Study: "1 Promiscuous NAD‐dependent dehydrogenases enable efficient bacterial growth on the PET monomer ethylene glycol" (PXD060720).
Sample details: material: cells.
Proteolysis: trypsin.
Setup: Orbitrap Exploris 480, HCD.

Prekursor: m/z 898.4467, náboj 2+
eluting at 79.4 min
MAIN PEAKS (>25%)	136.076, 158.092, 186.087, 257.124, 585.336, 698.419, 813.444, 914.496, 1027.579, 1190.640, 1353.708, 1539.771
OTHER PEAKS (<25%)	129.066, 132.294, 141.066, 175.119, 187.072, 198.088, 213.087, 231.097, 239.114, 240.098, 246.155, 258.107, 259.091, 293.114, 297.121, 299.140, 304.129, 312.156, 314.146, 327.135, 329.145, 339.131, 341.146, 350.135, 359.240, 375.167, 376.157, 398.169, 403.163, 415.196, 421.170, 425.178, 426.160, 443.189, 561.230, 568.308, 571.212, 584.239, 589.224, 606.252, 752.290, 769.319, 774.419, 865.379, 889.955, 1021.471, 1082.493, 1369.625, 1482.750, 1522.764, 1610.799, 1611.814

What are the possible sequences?
1. NAAGEYYLTDIPELAR | secure

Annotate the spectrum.
y1 at 175.119; y2 at 246.155; y3 at 359.240; y5 at 585.336; y6 at 698.419; y7 at 813.444; y8 at 914.496; y9 at 1027.579; y10 at 1190.640; y11 at 1353.708; y12 at 1482.750; y13 at 1539.771; y14 at 1610.799; b2 at 186.087; b3 at 257.124; b4 at 314.146; b5 at 443.189; b6 at 606.252; b7 at 769.319; y5-NH3 at 568.308; b3-H2O at 239.114; b3-NH3 at 240.098; b4-NH3 at 297.121; b5-H2O at 425.178; b5-NH3 at 426.160; b6-NH3 at 589.224; b7-NH3 at 752.290; b8-NH3 at 865.379; a2 at 158.092; a5 at 415.196; int AG at 129.066; int GE at 187.072; int AGE at 258.107; int EY at 293.114; int YY-CO at 299.140; int YY at 327.135; int AAGE at 329.145; int GEY at 350.135; int AGEY at 421.170; Y immonium at 136.076; y14 iso1 at 1611.814